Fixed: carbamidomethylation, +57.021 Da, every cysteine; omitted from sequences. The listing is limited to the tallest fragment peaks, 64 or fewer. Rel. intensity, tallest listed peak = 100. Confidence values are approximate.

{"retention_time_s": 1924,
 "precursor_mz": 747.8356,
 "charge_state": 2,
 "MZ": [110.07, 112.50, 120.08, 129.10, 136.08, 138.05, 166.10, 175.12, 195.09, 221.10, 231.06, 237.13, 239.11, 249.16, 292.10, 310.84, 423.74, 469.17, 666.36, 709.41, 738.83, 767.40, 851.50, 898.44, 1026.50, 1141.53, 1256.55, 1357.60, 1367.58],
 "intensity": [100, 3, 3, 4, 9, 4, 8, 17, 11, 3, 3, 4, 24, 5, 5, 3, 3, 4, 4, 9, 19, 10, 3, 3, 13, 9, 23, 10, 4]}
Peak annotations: 175.12 is y(1)+ | 666.36 is y(6)+ | 767.40 is y(7)+ | 898.44 is y(8)+ | 1026.50 is y(9)+ | 1141.53 is y(10)+ | 1256.55 is y(11)+ | 1357.60 is y(12)+ | 239.11 is b(2)+ | 469.17 is b(4)+ | 221.10 is b(2)-H2O+ | 738.83 is precursor-H2O++ | 231.06 is int DD | 110.07 is immonium H | 136.08 is immonium Y
First choice: HTDDQMTGYVATR
Probability correct: 99%
Other possibilities: none
Modified residues: none | Elemental formula: C61H95N19O23S | Theoretical neutral mass: 1493.6569 Da | Mass error: -0.2 ppm | Intensity explained: 79% | Backbone bonds with an ion: 8 of 12 | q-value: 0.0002

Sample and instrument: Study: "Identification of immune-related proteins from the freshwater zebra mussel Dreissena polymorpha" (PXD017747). Species of origin: Dreissena polymorpha. Protease used: trypsin. The mass spectrometer was Q Exactive HF.